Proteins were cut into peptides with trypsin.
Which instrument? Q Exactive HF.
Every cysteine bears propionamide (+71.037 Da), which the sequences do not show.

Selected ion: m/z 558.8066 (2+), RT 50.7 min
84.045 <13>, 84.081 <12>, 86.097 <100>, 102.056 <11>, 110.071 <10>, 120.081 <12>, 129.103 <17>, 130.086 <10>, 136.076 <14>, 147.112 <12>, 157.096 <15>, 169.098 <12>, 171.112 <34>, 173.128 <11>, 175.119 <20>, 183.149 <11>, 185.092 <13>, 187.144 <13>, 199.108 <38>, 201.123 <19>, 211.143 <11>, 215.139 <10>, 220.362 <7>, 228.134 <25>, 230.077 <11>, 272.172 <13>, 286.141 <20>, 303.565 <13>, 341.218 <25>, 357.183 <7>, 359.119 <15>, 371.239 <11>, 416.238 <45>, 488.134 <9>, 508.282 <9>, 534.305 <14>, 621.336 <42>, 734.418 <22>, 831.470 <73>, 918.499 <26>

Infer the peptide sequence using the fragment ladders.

For precursor m/z 558.8066 and charge 2+: neutral mass 1115.599 Da.

Take water plus a proton (19.018) as the start and read the y series from the C-terminus:
y1 175.119: +156.101 = R
y2 272.172: +97.053 = P
y3 371.239: +99.067 = V
y4 534.305: +163.066 = Y
y5 621.336: +87.031 = S
y6 734.418: +113.082 = L/I
y7 831.470: +97.052 = P
y8 918.499: +87.029 = S
Remaining mass between the last y ion and MH+: 198.11 = a gap that may be P + T (this step gives no order)

The b ions, taken from the N-terminus, build up from a proton (1.007):
b2 199.108: +198.101 = a gap that may be P + T (this step gives no order)
b3 286.141: +87.033 = S

The steps fix <gap 198.101>SPLSYVPR, where a mass stands for residues that they leave open. L = Leu or Ile.

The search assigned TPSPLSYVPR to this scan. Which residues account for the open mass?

198.101: TP, 198.100 by calculation
Total: 1115.598 Da calculated, 1115.599 Da from the precursor.

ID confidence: 99%
Marked peaks:
- 86.10: L/I immonium
- 136.08: Y immonium
- 157.10: PS-CO internal
- 171.11: a(2)
- 173.13: LS-CO internal
- 175.12: y(1)
- 183.15: PL-CO internal
- 185.09: PS internal
- 199.11: b(2)
- 201.12: LS internal
- 211.14: PL internal
- 272.17: y(2)
- 286.14: b(3)
- 371.24: y(3)
- 416.24: y(7)^2
- 508.28: y(9)^2
- 534.31: y(4)
- 621.34: y(5)
- 734.42: y(6)
- 831.47: y(7)
- 918.50: y(8)